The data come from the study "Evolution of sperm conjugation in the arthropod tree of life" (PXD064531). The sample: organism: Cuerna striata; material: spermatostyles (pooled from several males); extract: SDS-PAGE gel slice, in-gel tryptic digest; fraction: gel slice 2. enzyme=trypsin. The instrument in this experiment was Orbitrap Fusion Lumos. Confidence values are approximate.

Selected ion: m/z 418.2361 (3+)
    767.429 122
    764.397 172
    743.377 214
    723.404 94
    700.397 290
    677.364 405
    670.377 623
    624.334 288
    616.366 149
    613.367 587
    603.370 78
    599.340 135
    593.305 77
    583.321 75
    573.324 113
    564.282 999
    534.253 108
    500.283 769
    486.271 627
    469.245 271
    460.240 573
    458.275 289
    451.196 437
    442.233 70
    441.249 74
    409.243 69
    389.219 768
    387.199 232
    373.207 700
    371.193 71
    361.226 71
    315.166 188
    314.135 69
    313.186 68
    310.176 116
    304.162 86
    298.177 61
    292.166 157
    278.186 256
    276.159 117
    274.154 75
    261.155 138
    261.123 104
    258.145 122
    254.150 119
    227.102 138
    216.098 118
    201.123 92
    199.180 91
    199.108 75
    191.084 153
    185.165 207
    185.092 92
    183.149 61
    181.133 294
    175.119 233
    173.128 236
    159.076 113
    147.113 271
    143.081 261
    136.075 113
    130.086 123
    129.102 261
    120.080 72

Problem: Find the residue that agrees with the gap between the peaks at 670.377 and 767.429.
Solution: Gap 97.052: proline (P), residue mass 97.053.

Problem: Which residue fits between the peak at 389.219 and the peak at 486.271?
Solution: The observed gap, 97.052, agrees with the residue mass of proline (P), 97.053.

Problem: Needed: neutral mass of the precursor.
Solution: M = (m/z − 1.00728) × 3 = 1251.686 Da.

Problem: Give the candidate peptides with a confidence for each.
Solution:
#1 KYPPPPISPEK [0.99]

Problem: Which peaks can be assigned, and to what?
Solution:
- y1-H2O, 129.102
- y1-NH3, 130.086
- imm(Y), 136.075
- y1, 147.113
- y2-H2O, 258.145
- b2-H2O, 274.154
- y2, 276.159
- b2, 292.166
- int. PIS, 298.177
- int. SPE, 314.135
- a3, 361.226
- y3, 373.207
- b3, 389.219
- y4-H2O, 442.233
- a4, 458.275
- y4, 460.240
- b4-NH3, 469.245
- b4, 486.271
- y5, 573.324
- b5, 583.321
- y6, 670.377
- y7, 767.429